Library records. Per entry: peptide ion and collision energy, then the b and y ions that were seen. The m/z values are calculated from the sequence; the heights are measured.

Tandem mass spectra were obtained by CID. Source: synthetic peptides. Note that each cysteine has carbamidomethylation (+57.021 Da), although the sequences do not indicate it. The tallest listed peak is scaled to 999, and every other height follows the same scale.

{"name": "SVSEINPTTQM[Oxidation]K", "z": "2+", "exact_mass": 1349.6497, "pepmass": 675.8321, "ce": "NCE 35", "ms2": {"274.140": [28, "b3"], "294.148": [60, "y2"], "361.181": [6, "y6^2"], "403.182": [129, "b4"], "418.203": [11, "y7^2"], "422.207": [59, "y3"], "474.745": [57, "y8^2"], "516.266": [272, "b5"], "523.254": [144, "y4"], "539.266": [32, "y9^2"], "582.782": [751, "y10^2"], "624.302": [34, "y5"], "630.309": [323, "b6"], "632.316": [10, "y11^2"], "721.355": [879, "y6"], "727.362": [12, "b7"], "828.410": [56, "b8"], "835.398": [999, "y7"], "929.457": [50, "b9"], "948.482": [219, "y8"], "1057.516": [59, "b10"], "1077.525": [53, "y9"], "1164.557": [134, "y10"], "1204.551": [54, "b11"]}}

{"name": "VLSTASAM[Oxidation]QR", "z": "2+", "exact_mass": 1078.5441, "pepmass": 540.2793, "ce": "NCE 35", "ms2": {"175.119": [19, "y1"], "213.160": [260, "b2"], "300.192": [98, "b3"], "303.178": [75, "y2"], "304.645": [5, "y5^2"], "340.163": [34, "y6^2"], "390.687": [19, "y7^2"], "401.239": [47, "b4"], "434.203": [395, "y8^2"], "450.213": [186, "y3"], "472.277": [266, "b5"], "490.745": [137, "y9^2"], "521.250": [281, "y4"], "559.309": [38, "b6"], "608.282": [920, "y5"], "630.346": [47, "b7"], "679.319": [345, "y6"], "777.381": [28, "b8"], "780.367": [230, "y7"], "867.399": [999, "y8"], "905.440": [25, "b9"], "980.483": [12, "y9"]}}

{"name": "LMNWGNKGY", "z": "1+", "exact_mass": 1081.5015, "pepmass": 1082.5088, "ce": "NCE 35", "ms2": {"359.175": [83, "b3"], "367.198": [80, "y3"], "481.241": [119, "y4"], "538.262": [287, "y5"], "545.254": [140, "b4"], "602.276": [110, "b5"], "716.318": [255, "b6"], "724.341": [528, "y6"], "838.384": [610, "y7"], "844.413": [577, "b7"], "901.435": [999, "b8"], "969.425": [94, "y8"]}}

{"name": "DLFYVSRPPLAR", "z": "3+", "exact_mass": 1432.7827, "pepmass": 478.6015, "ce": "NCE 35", "ms2": {"175.119": [10, "y1"], "228.650": [6, "y4^2"], "229.118": [104, "b2"], "246.156": [1, "y2"], "277.176": [26, "y5^2"], "355.227": [39, "y6^2"], "359.240": [3, "y3"], "376.187": [90, "b3"], "398.743": [155, "y7^2"], "441.229": [111, "b7^2"], "448.277": [242, "y8^2"], "456.293": [16, "y4"], "489.756": [3, "b8^2"], "529.809": [338, "y9^2"], "538.282": [1, "b9^2"], "539.250": [38, "b4"], "553.346": [124, "y5"], "594.824": [2, "b10^2"], "603.343": [999, "y10^2"], "630.343": [1, "b11^2"], "638.318": [27, "b5"], "709.447": [1, "y6"], "725.350": [9, "b6"], "796.479": [1, "y7"], "881.452": [8, "b7"], "895.547": [1, "y8"], "978.504": [1, "b8"]}}

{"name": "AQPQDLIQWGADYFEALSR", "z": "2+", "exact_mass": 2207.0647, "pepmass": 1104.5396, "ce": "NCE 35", "ms2": {"375.235": [24, "y3"], "446.272": [32, "y4"], "536.259": [13, "y9^2"], "540.241": [9, "b5"], "575.315": [22, "y5"], "653.325": [33, "b6"], "657.809": [20, "y11^2"], "721.839": [29, "y12^2"], "722.383": [70, "y6"], "766.409": [129, "b7"], "778.381": [10, "y13^2"], "885.446": [72, "y7"], "892.436": [24, "y15^2"], "894.468": [73, "b8"], "956.465": [63, "y16^2"], "1000.473": [116, "y8"], "1004.992": [999, "y17^2"], "1069.021": [136, "y18^2"], "1071.510": [151, "y9"], "1080.547": [205, "b9"], "1128.532": [216, "y10"], "1137.569": [22, "b10"], "1208.606": [6, "b11"], "1314.611": [156, "y11"], "1323.633": [35, "b12"], "1442.670": [190, "y12"], "1486.696": [17, "b13"], "1555.754": [77, "y13"], "1633.765": [26, "b14"], "1668.838": [28, "y14"], "1762.807": [25, "b15"], "1783.865": [4, "y15"], "1833.844": [6, "b16"], "1946.928": [18, "b17"]}}

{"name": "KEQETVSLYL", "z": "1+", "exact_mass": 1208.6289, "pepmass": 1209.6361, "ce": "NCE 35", "ms2": {"386.203": [8, "b3"], "408.249": [1, "y3"], "495.281": [2, "y4"], "515.246": [27, "b4"], "594.350": [2, "y5"], "616.294": [30, "b5"], "695.397": [6, "y6"], "715.362": [266, "b6"], "802.394": [90, "b7"], "824.440": [5, "y7"], "915.478": [757, "b8"], "952.499": [15, "y8"], "1078.542": [999, "b9"], "1081.541": [9, "y9"]}}

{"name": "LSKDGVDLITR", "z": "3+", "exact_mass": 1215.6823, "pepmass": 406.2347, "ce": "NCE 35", "ms2": {"165.113": [1, "b3^2"], "175.119": [46, "y1"], "195.129": [67, "y3^2"], "201.123": [209, "b2"], "251.671": [152, "y4^2"], "276.167": [624, "y2"], "300.671": [97, "b6^2"], "309.184": [128, "y5^2"], "329.218": [86, "b3"], "358.185": [262, "b7^2"], "358.719": [111, "y6^2"], "387.229": [32, "y7^2"], "389.251": [999, "y3"], "414.727": [67, "b8^2"], "444.245": [19, "b4"], "444.743": [19, "y8^2"], "471.269": [61, "b9^2"], "501.267": [38, "b5"], "502.335": [271, "y4"], "508.790": [408, "y9^2"], "521.793": [23, "b10^2"], "552.306": [801, "y10^2"], "600.335": [227, "b6"], "617.362": [228, "y5"], "715.362": [285, "b7"], "716.430": [78, "y6"], "773.452": [6, "y7"], "828.446": [130, "b8"], "888.479": [11, "y8"]}}

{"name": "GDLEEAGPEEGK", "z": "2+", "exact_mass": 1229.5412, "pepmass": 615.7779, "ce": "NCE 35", "ms2": {"173.056": [1, "b2"], "204.134": [138, "y2"], "286.140": [122, "b3"], "308.650": [2, "y6^2"], "333.177": [185, "y3"], "344.169": [11, "y7^2"], "408.690": [5, "y8^2"], "415.182": [227, "b4"], "462.219": [49, "y4"], "473.212": [32, "y9^2"], "529.754": [399, "y10^2"], "544.225": [360, "b5"], "559.272": [539, "y5"], "587.267": [99, "y11^2"], "615.262": [1, "b6"], "616.294": [3, "y6"], "672.284": [305, "b7"], "687.331": [999, "y7"], "769.336": [8, "b8"], "816.373": [882, "y8"], "898.379": [134, "b9"], "945.416": [352, "y9"], "1027.422": [332, "b10"], "1058.500": [19, "y10"], "1084.443": [37, "b11"]}}

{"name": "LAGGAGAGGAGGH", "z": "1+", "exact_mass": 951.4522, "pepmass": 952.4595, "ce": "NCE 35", "ms2": {"270.120": [13, "y3"], "299.171": [2, "b4"], "341.157": [41, "y4"], "370.208": [7, "b5"], "398.178": [99, "y5"], "427.230": [12, "b6"], "455.200": [298, "y6"], "498.267": [16, "b7"], "526.237": [96, "y7"], "555.289": [17, "b8"], "583.258": [353, "y8"], "612.310": [26, "b9"], "654.295": [126, "y9"], "683.347": [81, "b10"], "711.317": [211, "y10"], "740.369": [50, "b11"], "768.338": [999, "y11"], "797.390": [154, "b12"], "839.375": [116, "y12"]}}

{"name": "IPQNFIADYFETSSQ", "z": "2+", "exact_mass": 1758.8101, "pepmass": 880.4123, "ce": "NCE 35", "ms2": {"321.140": [133, "y3"], "339.203": [7, "b3"], "422.188": [262, "y4"], "453.246": [32, "b4"], "551.231": [360, "y5"], "600.314": [214, "b5"], "698.299": [816, "y6"], "713.398": [698, "b6"], "784.435": [585, "b7"], "861.362": [372, "y7"], "899.462": [419, "b8"], "976.389": [492, "y8"], "1047.427": [648, "y9"], "1062.526": [999, "b9"], "1160.511": [229, "y10"], "1209.594": [793, "b10"], "1307.579": [40, "y11"], "1338.636": [795, "b11"], "1421.622": [157, "y12"], "1439.684": [683, "b12"], "1526.716": [561, "b13"], "1613.748": [413, "b14"]}}

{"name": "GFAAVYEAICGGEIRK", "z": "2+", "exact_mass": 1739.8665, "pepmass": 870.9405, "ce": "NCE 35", "ms2": {"276.134": [83, "b3"], "303.214": [40, "y2"], "347.171": [151, "b4"], "416.298": [138, "y3"], "446.240": [149, "b5"], "466.753": [12, "y8^2"], "502.271": [44, "y9^2"], "545.341": [60, "y4"], "566.793": [28, "y10^2"], "602.362": [121, "y5"], "609.303": [103, "b6"], "648.324": [290, "y11^2"], "659.383": [417, "y6"], "697.858": [237, "y12^2"], "733.377": [341, "y13^2"], "738.346": [123, "b7"], "768.896": [294, "y14^2"], "797.888": [65, "b15^2"], "809.383": [219, "b8"], "819.414": [870, "y7"], "842.430": [35, "y15^2"], "922.467": [156, "b9"], "932.498": [553, "y8"], "1003.535": [669, "y9"], "1082.498": [79, "b10"], "1132.578": [609, "y10"], "1139.519": [34, "b11"], "1196.541": [28, "b12"], "1295.641": [999, "y11"], "1325.583": [79, "b13"], "1394.710": [193, "y12"], "1438.667": [49, "b14"], "1465.747": [42, "y13"], "1536.784": [6, "y14"], "1594.768": [69, "b15"]}}

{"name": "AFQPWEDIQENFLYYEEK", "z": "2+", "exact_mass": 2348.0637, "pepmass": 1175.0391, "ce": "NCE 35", "ms2": {"347.171": [4, "b3"], "405.198": [26, "y3"], "568.261": [118, "y4"], "630.303": [11, "b5"], "731.325": [182, "y5"], "738.356": [6, "y11^2"], "759.346": [30, "b6"], "844.409": [98, "y6"], "860.391": [7, "y13^2"], "874.373": [29, "b7"], "953.431": [29, "y14^2"], "987.457": [116, "b8"], "991.477": [64, "y7"], "1001.957": [999, "y15^2"], "1065.986": [98, "y16^2"], "1105.520": [146, "y8"], "1115.516": [64, "b9"], "1139.521": [36, "y17^2"], "1234.563": [115, "y9"], "1244.558": [37, "b10"], "1358.601": [25, "b11"], "1362.621": [225, "y10"], "1475.705": [68, "y11"], "1505.670": [34, "b12"], "1590.732": [127, "y12"], "1618.754": [61, "b13"], "1719.775": [68, "y13"], "1781.817": [55, "b14"], "1905.854": [9, "y14"], "1944.880": [33, "b15"]}}

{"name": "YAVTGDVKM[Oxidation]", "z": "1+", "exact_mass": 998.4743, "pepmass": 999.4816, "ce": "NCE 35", "ms2": {"294.148": [102, "y2"], "334.176": [71, "b3"], "393.217": [347, "y3"], "435.224": [51, "b4"], "492.245": [24, "b5"], "508.244": [99, "y4"], "565.265": [185, "y5"], "607.272": [599, "b6"], "666.313": [481, "y6"], "706.341": [999, "b7"], "765.381": [307, "y7"], "834.436": [452, "b8"]}}